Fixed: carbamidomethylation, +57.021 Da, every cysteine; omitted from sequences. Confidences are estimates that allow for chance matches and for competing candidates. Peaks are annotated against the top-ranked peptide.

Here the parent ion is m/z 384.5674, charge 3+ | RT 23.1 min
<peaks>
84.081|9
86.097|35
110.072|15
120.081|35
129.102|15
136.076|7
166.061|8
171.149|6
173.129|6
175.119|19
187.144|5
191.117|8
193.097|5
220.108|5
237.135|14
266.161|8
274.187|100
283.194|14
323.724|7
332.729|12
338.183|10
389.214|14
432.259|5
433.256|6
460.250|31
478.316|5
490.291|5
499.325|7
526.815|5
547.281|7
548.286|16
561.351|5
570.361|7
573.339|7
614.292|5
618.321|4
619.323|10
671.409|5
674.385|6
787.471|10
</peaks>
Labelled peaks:
175.119,y1+ +R
274.187,y2+ +V
389.214,y3+ +D
460.250,y4+ +A
573.339,y5+ +I
674.385,y6+ +T
787.471,y7+ +L
526.815,y9++ +HK
237.135,b2+ +VH
478.316,b4+ +KL
561.351,b5-H2O+
266.161,internal HK
84.081,Imm-K-NH3
86.097,Imm-L/I
110.072,Imm-H
ID: VHKLTIADVR (prob. 0.99)
Mods: none
Molecular formula: C51H90N16O14
Calculated mass: 1150.6822 Da
Precursor error: -1.6 ppm
Share of listed intensity explained: 56%
Bond coverage: 9 of 9
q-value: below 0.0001
Protein match: Titin (Ttn, A2ASS6)
Position in protein: 9686-9695
Species: Mus musculus
Precursor neutral mass: 1150.680 Da
Residues whose order the peaks leave open: none

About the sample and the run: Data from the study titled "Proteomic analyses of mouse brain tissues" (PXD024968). The sample was obtained from Mus musculus. The protease used was trypsin. Fragmentation was carried out by HCD, with Q Exactive HF as the instrument.